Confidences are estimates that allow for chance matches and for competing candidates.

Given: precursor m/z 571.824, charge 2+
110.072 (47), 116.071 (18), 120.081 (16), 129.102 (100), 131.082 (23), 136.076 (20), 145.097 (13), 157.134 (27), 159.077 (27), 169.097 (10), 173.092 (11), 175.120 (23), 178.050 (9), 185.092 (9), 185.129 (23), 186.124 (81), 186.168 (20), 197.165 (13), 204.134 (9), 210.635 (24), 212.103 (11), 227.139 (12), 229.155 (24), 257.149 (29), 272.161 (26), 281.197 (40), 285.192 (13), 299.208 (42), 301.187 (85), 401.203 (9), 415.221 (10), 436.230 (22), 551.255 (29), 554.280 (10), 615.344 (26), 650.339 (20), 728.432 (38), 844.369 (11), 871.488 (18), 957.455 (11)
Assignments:
129.102 y(1)-H2O
131.082 a(2)
159.077 b(2)
186.124 y(2)-H2O
204.134 y(2)
272.161 b(3)
301.187 y(3)
415.221 b(4)
615.344 b(6)
728.432 y(7)
871.488 y(8)
Peptide call: SALE[Methyl]ISNLPGK
P(correct): 0.90
PTMs: methylation on E4 | Calculated mass: 1141.6343 Da | Matched intensity: 44% | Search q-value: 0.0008 | Protein match: DNA gyrase subunit B (gyrB, P05652) | Order not shown by the fragments: S1-A2, I5-S6, N7-L8, G10-K11

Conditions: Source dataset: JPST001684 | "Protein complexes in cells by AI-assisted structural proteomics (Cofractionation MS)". Source organism: Bacillus subtilis subsp. subtilis str. 168. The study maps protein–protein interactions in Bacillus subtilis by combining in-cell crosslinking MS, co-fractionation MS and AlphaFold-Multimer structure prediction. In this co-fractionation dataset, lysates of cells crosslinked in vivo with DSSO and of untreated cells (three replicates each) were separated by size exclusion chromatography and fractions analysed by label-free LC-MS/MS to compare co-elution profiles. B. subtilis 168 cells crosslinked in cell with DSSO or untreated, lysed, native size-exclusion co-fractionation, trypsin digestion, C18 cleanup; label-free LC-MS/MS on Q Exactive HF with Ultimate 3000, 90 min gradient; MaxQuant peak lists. Conditions of this sample: strain: 168. Digestion of the proteins employed trypsin.